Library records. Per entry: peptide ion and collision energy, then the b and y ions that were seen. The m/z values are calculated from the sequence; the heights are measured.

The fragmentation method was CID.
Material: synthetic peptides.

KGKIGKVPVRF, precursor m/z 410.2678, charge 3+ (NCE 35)
166.086  2 = y1
186.124  4 = b2
259.658  60 = y4++
306.713  14 = b6++
309.192  14 = y5++
314.219  1 = b3
322.187  3 = y2
356.247  38 = b7++
401.750  4 = y7++
404.774  21 = b8++
421.256  7 = y3
458.292  3 = y8++
484.324  6 = b5
518.309  100 = y4
522.340  5 = y9++
532.359  3 = b10++
550.851  31 = y10++
612.419  7 = b6
617.377  16 = y5
711.488  6 = b7

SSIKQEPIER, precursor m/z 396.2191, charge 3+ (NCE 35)
175.119  23 = y1
209.126  1 = y3++
257.653  100 = y4++
272.658  3 = b5++
288.155  3 = b3
304.162  27 = y2
322.174  2 = y5++
337.179  60 = b6++
386.203  24 = y6++
416.250  3 = b4
417.246  19 = y3
442.248  10 = b8++
450.251  19 = y7++
506.793  81 = y8++
514.298  74 = y4
544.309  9 = b5
550.309  13 = y9++
643.341  2 = y5
673.352  29 = b6
771.400  2 = y6

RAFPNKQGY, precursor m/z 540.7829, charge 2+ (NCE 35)
182.081  10 = y1
228.146  3 = b2
239.103  4 = y2
357.706  4 = b6++
367.161  10 = y3
375.214  41 = b3
421.735  28 = b7++
427.214  4 = y7++
450.246  27 = b8++
462.732  5 = y8++
472.267  3 = b4
495.256  9 = y4
586.310  25 = b5
609.299  1 = y5
706.352  17 = y6
714.405  100 = b6
842.463  5 = b7
853.420  2 = y7
899.485  2 = b8
924.457  1 = y8

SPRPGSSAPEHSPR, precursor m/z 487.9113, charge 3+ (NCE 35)
175.119  2 = y1
248.635  21 = y4++
272.172  7 = y2
313.156  3 = y5++
335.169  4 = b7++
341.193  4 = b3
359.204  25 = y3
361.683  100 = y6++
370.688  16 = b8++
397.201  8 = y7++
419.214  8 = b9++
440.717  1 = y8++
495.267  2 = b5
496.263  34 = y4
552.265  16 = b11++
561.270  7 = y11++
582.299  4 = b6
595.781  6 = b12++
625.305  17 = y5
639.321  8 = y12++
669.331  13 = b7
687.847  1 = y13++
722.358  55 = y6
740.369  83 = b8
793.395  1 = y7
966.464  9 = b10
967.459  5 = y9

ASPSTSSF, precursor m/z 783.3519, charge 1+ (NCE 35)
441.198  2 = y4
444.209  2 = b5
531.241  5 = b6
618.273  11 = b7
625.283  100 = y6

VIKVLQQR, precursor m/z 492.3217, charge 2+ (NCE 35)
175.119  9 = y1
213.160  5 = b2
303.178  4 = y2
322.198  1 = y5++
341.255  8 = b3
386.245  100 = y6++
405.266  1 = b7++
431.236  15 = y3
440.323  20 = b4
442.787  23 = y7++
544.320  52 = y4
553.407  5 = b5
643.389  52 = y5
681.466  2 = b6
771.484  32 = y6
809.524  3 = b7

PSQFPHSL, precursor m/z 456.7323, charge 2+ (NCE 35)
132.102  3 = y1
185.092  31 = b2
219.134  28 = y2
227.126  4 = y4++
313.151  28 = b3
347.669  71 = b6++
356.193  44 = y3
364.690  6 = y6++
391.185  100 = b7++
408.206  5 = y7++
460.219  4 = b4
557.272  10 = b5
600.314  47 = y5
694.331  37 = b6
728.373  41 = y6
781.363  6 = b7
815.405  49 = y7

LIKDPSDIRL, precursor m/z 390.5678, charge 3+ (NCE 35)
132.102  3 = y1
227.175  11 = b2
258.661  4 = y4++
288.203  2 = y2
302.177  2 = y5++
327.695  12 = b6++
350.703  4 = y6++
355.270  3 = b3
385.208  27 = b7++
401.287  11 = y3
470.297  3 = b4
472.264  100 = y8++
516.314  13 = y4
519.801  5 = b9++
528.806  26 = y9++
700.399  2 = y6
815.426  1 = y7

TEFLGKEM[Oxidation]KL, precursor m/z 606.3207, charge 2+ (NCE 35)
231.098  38 = b2
260.197  4 = y2
332.689  3 = y5++
378.166  41 = b3
407.232  12 = y3
417.741  4 = y7++
491.250  100 = b4
536.275  4 = y4
540.773  16 = b9++
548.271  1 = b5
555.797  7 = y9++
664.370  7 = y5
676.366  4 = b6
721.391  58 = y6
805.409  14 = b7
834.475  25 = y7
952.444  10 = b8
981.544  23 = y8

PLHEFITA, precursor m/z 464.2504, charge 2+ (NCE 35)
191.103  32 = y2
304.187  3 = y3
312.661  1 = b5++
348.203  6 = b3
369.203  10 = b6++
419.727  100 = b7++
451.255  3 = y4
477.246  5 = b4
580.298  1 = y5
624.314  10 = b5
737.398  67 = b6
838.446  7 = b7

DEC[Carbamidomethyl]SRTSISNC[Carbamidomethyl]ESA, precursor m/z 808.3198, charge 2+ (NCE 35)
405.107  2 = b3
466.160  9 = y4
492.139  2 = b4
562.754  1 = y10++
580.203  7 = y5
648.241  10 = b5
655.759  4 = b11++
667.235  53 = y6
686.285  12 = y12++
720.280  20 = b12++
749.288  13 = b6
750.806  5 = y13++
763.796  16 = b13++
780.319  9 = y7
836.320  11 = b7
867.351  7 = y8
949.404  100 = b8
968.399  7 = y9
1036.436  16 = b9
1124.500  2 = y10
1150.479  17 = b10
1211.532  3 = y11
1310.510  6 = b11
1439.553  2 = b12